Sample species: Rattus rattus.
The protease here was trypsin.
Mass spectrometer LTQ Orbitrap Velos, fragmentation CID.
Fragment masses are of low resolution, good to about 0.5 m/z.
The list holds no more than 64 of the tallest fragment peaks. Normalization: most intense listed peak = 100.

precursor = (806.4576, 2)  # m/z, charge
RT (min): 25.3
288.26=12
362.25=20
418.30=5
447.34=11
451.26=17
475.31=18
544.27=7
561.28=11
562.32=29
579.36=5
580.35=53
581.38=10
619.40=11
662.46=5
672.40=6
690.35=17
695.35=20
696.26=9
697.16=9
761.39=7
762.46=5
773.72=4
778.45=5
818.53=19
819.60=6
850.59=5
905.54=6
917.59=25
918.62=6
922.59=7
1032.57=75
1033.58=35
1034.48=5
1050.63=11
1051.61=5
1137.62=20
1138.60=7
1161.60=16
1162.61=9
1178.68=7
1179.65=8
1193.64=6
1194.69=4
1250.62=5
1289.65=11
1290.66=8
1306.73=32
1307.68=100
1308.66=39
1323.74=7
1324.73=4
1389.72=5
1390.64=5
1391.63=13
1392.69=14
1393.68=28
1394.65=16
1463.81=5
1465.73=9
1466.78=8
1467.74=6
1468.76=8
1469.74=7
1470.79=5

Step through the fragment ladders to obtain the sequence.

The 2+ precursor at m/z 806.4576 corresponds to a neutral mass of 1610.901 Da.

y series read C-terminus first; origin at water plus a proton (19.018):
y1 451.26: +432.24 = K(+304.21)
y2 580.35: +129.09 = E
y3 695.35: +115.00 = D
y5 922.59: +227.24 = tentatively A + R, or L/I + N, or Q + V, order unknown
y6 1050.63: +128.04 = Q
y7 1137.62: +86.99 = S
y8 1250.62: +113.00 = L/I
MH+ exceeds the last y ion by 361.29, corresponding to G with the terminal +304.21

Reading the b ions from the N-terminus, with a proton (1.007) as the start:
b1 362.25: +361.24 = G with the terminal +304.21
b2 475.31: +113.06 = L/I
b3 562.32: +87.01 = S
b4 690.35: +128.03 = Q
b5 818.53: +128.18 = Q
b6 917.59: +99.06 = V
b7 1032.57: +114.98 = D
b8 1161.60: +129.03 = E
Beyond the last b ion, up to the whole peptide (MH+, less water): 432.30 = K(+304.21)

[iTRAQ8plex]-GLSQQVDEK[iTRAQ8plex], calculated mass 1610.909 Da, is the peptide that was matched. The masses do not tell L from I, so that choice is not read from the ladders.

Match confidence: confident, 99%
Assignments: 362.25 b1+, 447.34 a2+, 451.26 y1+, 475.31 b2+, 544.27 b3-H2O+, 562.32 b3+, 580.35 y2+, 581.38 y2+ isotope, 662.46 a4+, 672.40 b4-H2O+, 690.35 b4+, 695.35 y3+, 696.26 y3+ isotope, 818.53 b5+, 819.60 b5+ isotope, 905.54 y5-NH3+, 917.59 b6+, 918.62 b6+ isotope, 922.59 y5+, 1032.57 b7+, 1033.58 b7+ isotope, 1050.63 y6+, 1051.61 y6+ isotope, 1137.62 y7+, 1138.60 y7+ isotope, 1161.60 b8+, 1162.61 b8+ isotope, 1250.62 y8+